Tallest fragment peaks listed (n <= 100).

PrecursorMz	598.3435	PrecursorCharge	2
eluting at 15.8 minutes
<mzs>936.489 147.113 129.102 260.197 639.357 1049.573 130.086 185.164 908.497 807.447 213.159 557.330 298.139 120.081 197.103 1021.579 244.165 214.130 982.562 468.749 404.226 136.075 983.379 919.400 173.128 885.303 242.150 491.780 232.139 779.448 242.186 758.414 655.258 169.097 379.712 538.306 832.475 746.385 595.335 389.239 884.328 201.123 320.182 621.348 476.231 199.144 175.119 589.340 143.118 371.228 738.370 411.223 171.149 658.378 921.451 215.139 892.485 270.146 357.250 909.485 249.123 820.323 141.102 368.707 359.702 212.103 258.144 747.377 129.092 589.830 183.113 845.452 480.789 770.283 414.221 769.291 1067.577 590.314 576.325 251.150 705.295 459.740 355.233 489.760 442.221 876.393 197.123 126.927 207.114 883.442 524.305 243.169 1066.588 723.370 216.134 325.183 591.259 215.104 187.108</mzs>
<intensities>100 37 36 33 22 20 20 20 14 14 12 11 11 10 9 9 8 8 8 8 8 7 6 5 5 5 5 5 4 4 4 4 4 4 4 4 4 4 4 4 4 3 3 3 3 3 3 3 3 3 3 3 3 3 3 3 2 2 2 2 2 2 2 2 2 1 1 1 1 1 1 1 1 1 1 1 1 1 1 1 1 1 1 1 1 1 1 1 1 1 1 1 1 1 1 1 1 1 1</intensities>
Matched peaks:
y1 +K	147.113
y2 +I	260.197
y3 +E	389.239
y5 +PA	557.330
y6 +T	658.378
y9 +PNL	982.562
y9^2+	491.780
b2 +GR	214.130
b5 +PNL	538.306
b6 +T	639.357
b6^2+	320.182
b7^2+ +P	368.707
b8 +A	807.447
b8^2+	404.226
b9 +E	936.489
b9^2+	468.749
b10 +I	1049.573
y1-H2O	129.102
y1-NH3	130.086
y2-H2O	242.186
y2-NH3	243.169
y3-H2O	371.228
b2-NH3	197.103
b6-H2O	621.348
b7-H2O^2+	359.702
b9-H2O^2+	459.740
a8	779.448
a9	908.497
a10	1021.579
prec-H2O^2+	589.340
prec-NH3^2+	589.830
internal PA-CO	141.102
internal PA	169.097
internal PN	212.103
internal LT	215.139
internal TPA	270.146
internal PAE	298.139
internal PAEI	411.223
Best match: GRPNLTPAEIK
Certainty: secure, 99%
Lower-ranked matches: none
Modified residues: none | Error: +0.3 ppm | Matched intensity: 70% | Cleavages seen: 7 of 10

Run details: Digestion was done with trypsin. Tandem mass spectra were obtained by HCD.